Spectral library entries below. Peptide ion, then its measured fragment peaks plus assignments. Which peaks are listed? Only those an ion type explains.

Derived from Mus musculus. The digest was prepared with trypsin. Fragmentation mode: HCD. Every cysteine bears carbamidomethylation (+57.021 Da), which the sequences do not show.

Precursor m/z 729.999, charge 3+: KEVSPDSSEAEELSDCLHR
175.1192; I=44 = y1
240.1342; I=21 = b2-H2O
300.1200; I=13 = SPD internal
312.1815; I=18 = y2
357.2132; I=11 = b3
394.1793; I=12 = y6 2+
585.2928; I=39 = y4
700.3193; I=29 = y5
743.3531; I=12 = b7
787.3522; I=100 = y6
872.8754; I=12 = y15 2+
900.4359; I=47 = y7
959.4254; I=27 = b9
1029.4763; I=38 = y8
1030.4720; I=39 = b10
1158.5222; I=19 = y9
1159.5168; I=28 = b11
1229.5686; I=19 = y10
1288.5527; I=25 = b12
Reliability: confident, 99%

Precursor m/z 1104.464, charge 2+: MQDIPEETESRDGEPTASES
181.0972; I=2 = PT-H2O internal
199.1078; I=5 = PT internal
217.0817; I=5 = y2-H2O
227.1021; I=3 = PE internal
243.0793; I=6 = b2-NH3
244.0929; I=14 = QD internal
252.1345; I=3 = PTA-H2O internal
260.1064; I=28 = b2
270.1447; I=2 = PTA internal
356.1440; I=5 = PEE internal
357.1780; I=7 = QDI internal
358.1061; I=9 = b3-NH3
375.1334; I=100 = b3
385.1720; I=2 = GEPT internal
457.1940; I=2 = PEET internal
460.2226; I=20 = a4
471.1921; I=2 = b4-NH3
486.2221; I=3 = PTASE internal
488.2175; I=7 = b4
591.2629; I=14 = y6
851.8552; I=2 = y16-H2O 2+
860.8636; I=2 = y16 2+
944.3928; I=3 = b8
1048.4534; I=3 = y10
1135.4834; I=8 = y11
1264.5354; I=4 = y12
1365.5751; I=8 = y13
1494.6216; I=6 = y14
1589.6666; I=4 = a14
1617.6689; I=16 = b14
1623.6680; I=3 = y15
1702.7072; I=8 = y16-H2O
1720.7151; I=96 = y16
1815.7773; I=2 = b16
1833.8116; I=2 = y17
1948.8209; I=6 = y18
Reliability: confident, 99%

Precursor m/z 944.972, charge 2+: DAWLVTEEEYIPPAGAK
130.0867; I=6 = y1-NH3
136.0759; I=14 = Y immonium
147.1129; I=9 = y1
159.0918; I=41 = W immonium
183.1499; I=4 = IP-CO internal
201.1239; I=4 = y2-NH3
211.1445; I=3 = IP internal
226.1181; I=4 = PAG internal
272.1758; I=3 = WL-CO internal
275.1700; I=4 = y3
293.1140; I=3 = EY internal
300.1697; I=3 = WL internal
373.1507; I=31 = b3
394.2084; I=4 = PPAGA internal
443.2613; I=11 = y5
486.2339; I=15 = b4
540.3149; I=100 = y6
585.3071; I=5 = b5
653.4014; I=5 = y7
816.4607; I=3 = y8
1074.5582; I=4 = y10
1304.6411; I=8 = y12
Reliability: confident, 99%